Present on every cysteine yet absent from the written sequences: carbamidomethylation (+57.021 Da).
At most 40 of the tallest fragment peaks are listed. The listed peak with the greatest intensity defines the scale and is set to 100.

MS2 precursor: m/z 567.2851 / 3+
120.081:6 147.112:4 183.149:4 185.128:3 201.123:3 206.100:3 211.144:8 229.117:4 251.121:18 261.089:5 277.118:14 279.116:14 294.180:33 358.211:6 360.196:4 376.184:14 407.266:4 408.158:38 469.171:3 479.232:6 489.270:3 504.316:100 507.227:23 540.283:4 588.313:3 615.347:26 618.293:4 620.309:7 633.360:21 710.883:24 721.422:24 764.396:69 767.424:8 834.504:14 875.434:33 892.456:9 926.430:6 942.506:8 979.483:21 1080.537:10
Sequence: MFEVLTSQMEPLFK
Chance of being right: 99%
Chemical formula: C78H122N16O22S2
Precursor error: -1.5 ppm
Cleavages seen: 12 of 13
Residues whose order the peaks leave open: M1-F2
Peak labels:
147.112 y1+
294.180 y2+
407.266 y3+
504.316 y4+
633.360 y5+
764.396 y6+
892.456 y7+
979.483 y8+
1080.537 y9+
279.116 b2+
408.158 b3+
507.227 b4+
620.309 b5+
615.347 y5-H2O+
875.434 y7-NH3+
588.313 y10-H2O++
251.121 a2+
479.232 a4+
183.149 internal-PL-CO
201.123 internal-EV-CO
211.144 internal-PL
229.117 internal-EV
261.089 internal-ME
277.118 internal-FE
358.211 internal-PLF
376.184 internal-FEV
489.270 internal-FEVL
120.081 F immonium

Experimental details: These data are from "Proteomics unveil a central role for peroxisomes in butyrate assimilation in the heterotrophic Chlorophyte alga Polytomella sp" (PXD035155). The sample originates from Polytomella sp. SAG 198.80. Experimental condition: strain: SAG 198.80; material: cells; medium: HAP medium with acetate (1 gC/L); time: exponential growth phase. Enzyme used for proteolysis: trypsin. Acquired on Q Exactive HF.